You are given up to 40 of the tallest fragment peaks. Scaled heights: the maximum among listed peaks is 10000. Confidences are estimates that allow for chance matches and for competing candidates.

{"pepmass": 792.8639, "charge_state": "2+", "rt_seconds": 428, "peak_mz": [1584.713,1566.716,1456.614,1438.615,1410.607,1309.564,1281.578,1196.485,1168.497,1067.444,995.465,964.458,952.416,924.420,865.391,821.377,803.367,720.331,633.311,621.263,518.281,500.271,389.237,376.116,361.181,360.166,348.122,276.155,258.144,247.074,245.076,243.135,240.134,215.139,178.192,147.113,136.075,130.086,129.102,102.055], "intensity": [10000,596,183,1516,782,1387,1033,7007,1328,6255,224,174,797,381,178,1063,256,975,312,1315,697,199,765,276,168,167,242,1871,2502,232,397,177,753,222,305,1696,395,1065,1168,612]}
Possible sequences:
- YGREDVTMDEIEK | almost certain, 99%
Modified residues: none
Mass error: -0.3 ppm
Bond coverage: 8 of 12
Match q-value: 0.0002
Precursor neutral mass: 1583.713 Da
Fragment assignments:
* 147.113 = y1 +K
* 276.155 = y2 +E
* 389.237 = y3 +I
* 518.281 = y4 +E
* 633.311 = y5 +D
* 865.391 = y7 +TM
* 964.458 = y8 +V
* 621.263 = b5
* 720.331 = b6 +V
* 821.377 = b7 +T
* 952.416 = b8 +M
* 1067.444 = b9 +D
* 1196.485 = b10 +E
* 1309.564 = b11 +I
* 1438.615 = b12 +E
* 129.102 = y1-H2O
* 130.086 = y1-NH3
* 258.144 = y2-H2O
* 500.271 = y4-H2O
* 360.166 = b3-NH3
* 803.367 = b7-H2O
* 924.420 = a8
* 1168.497 = a10
* 1281.578 = a11
* 1584.713 = p
* 215.139 = internal EI-CO
* 243.135 = internal EI
* 245.076 = internal ED
* 247.074 = internal MD
* 348.122 = internal TMD
* 376.116 = internal MDE
* 102.055 = imm. E
* 136.075 = imm. Y

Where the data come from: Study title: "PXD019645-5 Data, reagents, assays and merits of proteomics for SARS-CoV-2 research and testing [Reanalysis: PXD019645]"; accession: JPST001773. The protein sample was treated with trypsin for digestion. Instrument = Orbitrap Fusion Lumos.